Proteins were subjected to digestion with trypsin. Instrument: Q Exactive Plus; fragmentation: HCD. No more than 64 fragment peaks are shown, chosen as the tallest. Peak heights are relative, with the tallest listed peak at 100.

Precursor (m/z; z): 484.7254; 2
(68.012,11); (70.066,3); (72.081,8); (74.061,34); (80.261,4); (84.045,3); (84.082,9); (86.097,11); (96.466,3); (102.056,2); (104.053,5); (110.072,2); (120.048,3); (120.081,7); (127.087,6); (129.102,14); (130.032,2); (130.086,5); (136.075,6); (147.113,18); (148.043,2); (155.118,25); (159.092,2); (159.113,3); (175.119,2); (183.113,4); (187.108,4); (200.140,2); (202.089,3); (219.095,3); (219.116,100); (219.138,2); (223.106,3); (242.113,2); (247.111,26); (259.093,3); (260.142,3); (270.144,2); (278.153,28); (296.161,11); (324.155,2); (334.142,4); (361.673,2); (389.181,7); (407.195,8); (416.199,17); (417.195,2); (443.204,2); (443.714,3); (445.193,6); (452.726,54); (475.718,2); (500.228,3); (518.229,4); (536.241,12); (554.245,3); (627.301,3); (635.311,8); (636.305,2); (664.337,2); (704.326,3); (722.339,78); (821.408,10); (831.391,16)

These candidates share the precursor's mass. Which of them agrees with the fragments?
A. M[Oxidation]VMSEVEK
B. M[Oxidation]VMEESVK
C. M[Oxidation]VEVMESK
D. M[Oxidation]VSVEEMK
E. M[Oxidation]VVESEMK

Option D. b and y ions matched in the spectrum: 5 for A, 5 for B, 5 for C, 10 for D and 7 for E.

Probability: 99%
Assignments: 72.08 (imm(V)); 84.05 (imm(E-H2O)); 84.08 (imm(K-NH3)); 102.06 (imm(E)); 104.05 (imm(M)); 120.05 (a1); 129.10 (y1-H2O); 130.09 (y1-NH3); 147.11 (y1); 159.11 (int VS-CO); 183.11 (b2-CH4SO); 187.11 (int VS); 219.12 (a2); 247.11 (b2); 259.09 (int EE); 260.14 (y2-H2O); 270.14 (b3-CH4SO); 278.15 (y2); 334.14 (b3); 361.67 (y6++); 389.18 (y3-H2O); 407.20 (y3); 445.19 (int SVEE); 452.73 (p-CH4SO++); 475.72 (p-H2O++); 518.23 (y4-H2O); 536.24 (y4); 627.30 (b6-CH4SO); 635.31 (y5); 704.33 (y6-H2O); 722.34 (y6); 821.41 (y7)